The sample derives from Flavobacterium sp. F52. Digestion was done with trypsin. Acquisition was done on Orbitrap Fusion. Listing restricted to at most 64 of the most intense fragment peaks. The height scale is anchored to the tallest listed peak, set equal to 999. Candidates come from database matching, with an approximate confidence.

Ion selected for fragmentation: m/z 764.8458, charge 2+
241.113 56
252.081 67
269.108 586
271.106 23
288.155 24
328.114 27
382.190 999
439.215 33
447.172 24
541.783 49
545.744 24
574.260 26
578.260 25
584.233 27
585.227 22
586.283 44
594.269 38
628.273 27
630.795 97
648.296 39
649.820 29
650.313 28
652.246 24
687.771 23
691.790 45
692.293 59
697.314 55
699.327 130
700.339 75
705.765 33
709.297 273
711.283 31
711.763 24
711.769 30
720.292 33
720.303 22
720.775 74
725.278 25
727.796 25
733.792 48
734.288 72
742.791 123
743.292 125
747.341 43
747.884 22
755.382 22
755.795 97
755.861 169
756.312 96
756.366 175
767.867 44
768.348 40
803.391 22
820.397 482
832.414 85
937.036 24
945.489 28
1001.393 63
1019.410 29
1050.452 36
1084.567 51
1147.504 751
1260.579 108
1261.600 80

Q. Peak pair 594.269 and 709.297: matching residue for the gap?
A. Between the peaks lies a gap of 115.028, matching aspartate (D), for which the residue mass is 115.027.

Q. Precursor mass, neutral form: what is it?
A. 1527.677 Da = 2 × (m/z − 1.00728).

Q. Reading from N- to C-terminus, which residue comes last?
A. K (lysine).

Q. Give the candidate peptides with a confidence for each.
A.
* MHIPDDPHFYEK 0.99

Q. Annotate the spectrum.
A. y3 +YEK (439.215) | y4 +F (586.283) | y6 +PH (820.397) | y8 +DD (1050.452) | y9 +P (1147.504) | y9++ (574.260) | y10 +I (1260.579) | y10++ (630.795) | y11++ +H (699.327) | b2 +MH (269.108) | b3 +I (382.190) | b5 +PD (594.269) | b6 +D (709.297) | b9++ +PHF (545.744) | b11++ +YE (691.790) | a2 (241.113) | internal PDD (328.114) | b11++ M+1 (692.293)

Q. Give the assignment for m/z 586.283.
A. The annotation at m/z 586.283 is y4, which stands for the last 4 residues (FYEK), charge 1+.